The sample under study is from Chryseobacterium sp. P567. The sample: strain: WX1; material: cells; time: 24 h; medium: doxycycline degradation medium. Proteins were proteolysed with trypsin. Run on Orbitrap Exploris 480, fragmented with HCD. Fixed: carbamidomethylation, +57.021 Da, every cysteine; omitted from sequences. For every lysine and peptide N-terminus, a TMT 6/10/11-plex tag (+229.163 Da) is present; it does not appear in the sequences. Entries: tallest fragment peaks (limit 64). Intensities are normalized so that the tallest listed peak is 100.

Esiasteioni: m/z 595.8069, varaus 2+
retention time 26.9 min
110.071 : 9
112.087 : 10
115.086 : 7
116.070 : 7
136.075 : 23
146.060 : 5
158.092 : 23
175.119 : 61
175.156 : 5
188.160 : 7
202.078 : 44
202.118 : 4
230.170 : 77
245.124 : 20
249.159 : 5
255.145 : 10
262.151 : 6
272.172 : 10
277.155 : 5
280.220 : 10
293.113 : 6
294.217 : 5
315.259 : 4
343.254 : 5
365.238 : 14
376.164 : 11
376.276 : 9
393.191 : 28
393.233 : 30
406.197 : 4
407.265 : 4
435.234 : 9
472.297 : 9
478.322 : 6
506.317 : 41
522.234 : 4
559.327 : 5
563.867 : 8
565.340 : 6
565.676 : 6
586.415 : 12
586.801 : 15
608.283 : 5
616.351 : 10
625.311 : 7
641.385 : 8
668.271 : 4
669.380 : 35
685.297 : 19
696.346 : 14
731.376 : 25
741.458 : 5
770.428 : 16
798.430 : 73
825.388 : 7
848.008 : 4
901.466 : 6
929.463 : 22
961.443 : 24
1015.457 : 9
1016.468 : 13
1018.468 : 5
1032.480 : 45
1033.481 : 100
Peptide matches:
1) YLYEMSR | firm, 99%
Mods: only the fixed ones
Chemical formula: C51[13C]4H84N11[15N]O15S
Theoretical neutral mass: 1189.6004 Da
Precursor error: -1.0 ppm
Bonds covered: 6 of 6
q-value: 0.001
Observed mass: 1189.599 Da
Order not shown by the fragments: none
Peak labels: 175.119: y1, 262.151: y2, 393.191: y3, 522.234: y4, 685.297: y5, 393.233: b1, 506.317: b2, 669.380: b3, 798.430: b4, 929.463: b5, 158.092: y1-NH3, 245.124: y2-NH3, 376.164: y3-NH3, 668.271: y5-NH3, 365.238: a1, 478.322: a2, 641.385: a3, 770.428: a4, 901.466: a5, 586.801: p-H2O^2, 249.159: int(LY-CO), 277.155: int(LY), 293.113: int(YE), 406.197: int(LYE), 112.087: imm R-NH3, 136.075: imm Y, 230.170: intact tag